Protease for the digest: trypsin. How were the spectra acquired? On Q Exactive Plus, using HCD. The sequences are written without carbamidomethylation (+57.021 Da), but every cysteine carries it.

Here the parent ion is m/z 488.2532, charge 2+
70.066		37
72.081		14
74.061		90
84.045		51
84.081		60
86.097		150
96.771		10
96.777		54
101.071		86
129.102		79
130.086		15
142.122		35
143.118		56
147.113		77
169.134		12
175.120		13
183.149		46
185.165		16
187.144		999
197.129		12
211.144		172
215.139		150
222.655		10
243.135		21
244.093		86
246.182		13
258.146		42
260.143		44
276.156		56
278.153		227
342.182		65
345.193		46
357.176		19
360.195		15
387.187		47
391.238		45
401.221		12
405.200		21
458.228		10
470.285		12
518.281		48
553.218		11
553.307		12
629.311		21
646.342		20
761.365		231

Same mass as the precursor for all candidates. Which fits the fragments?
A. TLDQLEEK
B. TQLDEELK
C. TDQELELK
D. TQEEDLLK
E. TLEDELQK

Option: A; peptide: TLDQLEEK. How many b and y ions match? 8 for A, 3 for B, 1 for C, 1 for D and 3 for E.

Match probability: 99%
Fragment annotation: a1 at 74.061, imm. E-H2O at 84.045, imm. K-NH3 at 84.081, imm. L/I at 86.097, imm. Q at 101.071, y1-H2O at 129.102, y1-NH3 at 130.086, y1 at 147.113, a2 at 187.144, b2-H2O at 197.129, b2 at 215.139, internal LE at 243.135, internal DQ at 244.093, y2-H2O at 258.146, y2 at 276.156, internal LDQ at 357.176, y3-H2O at 387.187, y3 at 405.200, b4 at 458.228, y4 at 518.281, b5-H2O at 553.307, y5-NH3 at 629.311, y5 at 646.342, y6 at 761.365